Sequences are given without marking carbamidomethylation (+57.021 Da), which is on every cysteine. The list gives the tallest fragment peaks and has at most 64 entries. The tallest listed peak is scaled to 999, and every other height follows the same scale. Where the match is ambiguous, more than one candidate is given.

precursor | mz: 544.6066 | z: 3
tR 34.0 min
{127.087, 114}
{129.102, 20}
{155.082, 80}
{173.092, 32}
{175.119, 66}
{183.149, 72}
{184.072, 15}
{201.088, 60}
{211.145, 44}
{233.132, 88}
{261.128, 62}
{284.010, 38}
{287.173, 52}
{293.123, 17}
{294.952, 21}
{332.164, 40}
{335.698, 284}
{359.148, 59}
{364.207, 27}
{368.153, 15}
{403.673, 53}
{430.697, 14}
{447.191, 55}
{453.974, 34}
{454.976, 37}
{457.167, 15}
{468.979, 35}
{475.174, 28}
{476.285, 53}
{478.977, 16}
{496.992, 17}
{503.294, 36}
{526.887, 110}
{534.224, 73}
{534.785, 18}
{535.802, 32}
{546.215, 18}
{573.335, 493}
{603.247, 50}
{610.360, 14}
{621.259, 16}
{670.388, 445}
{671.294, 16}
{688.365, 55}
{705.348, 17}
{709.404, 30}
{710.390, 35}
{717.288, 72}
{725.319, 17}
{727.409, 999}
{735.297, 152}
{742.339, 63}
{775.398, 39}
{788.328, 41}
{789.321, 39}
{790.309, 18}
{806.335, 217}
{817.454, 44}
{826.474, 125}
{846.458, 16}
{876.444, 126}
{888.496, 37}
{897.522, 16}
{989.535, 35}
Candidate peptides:
- M(ox)LADSSNAVGPPTTVR | 0.99
Modifications: oxidation on M1; Chemical formula: C67H114N20O25S; Monoisotopic mass: 1630.7985 Da; Precursor error: -0.3 ppm; Explained intensity: 74%; Source protein: Extracellular sulfatase Sulf-1 (SULF1, Q8IWU6)
Peak labels:
175.119: y1
476.285: y4
573.335: y5
287.173: y5(2+)
670.388: y6
335.698: y6(2+)
727.409: y7
364.207: y7(2+)
826.474: y8
897.522: y9
261.128: b2
332.164: b3
447.191: b4
534.224: b5
621.259: b6
735.297: b7
806.335: b8
709.404: y7-H2O
710.390: y7-NH3
603.247: b6-H2O
717.288: b7-H2O
742.339: b8-CH4SO
788.328: b8-H2O
233.132: a2
127.087: int(GP-CO)
155.082: int(GP)

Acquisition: Sample organism: Homo sapiens. The sample was digested using trypsin. Tandem mass spectra were obtained by HCD.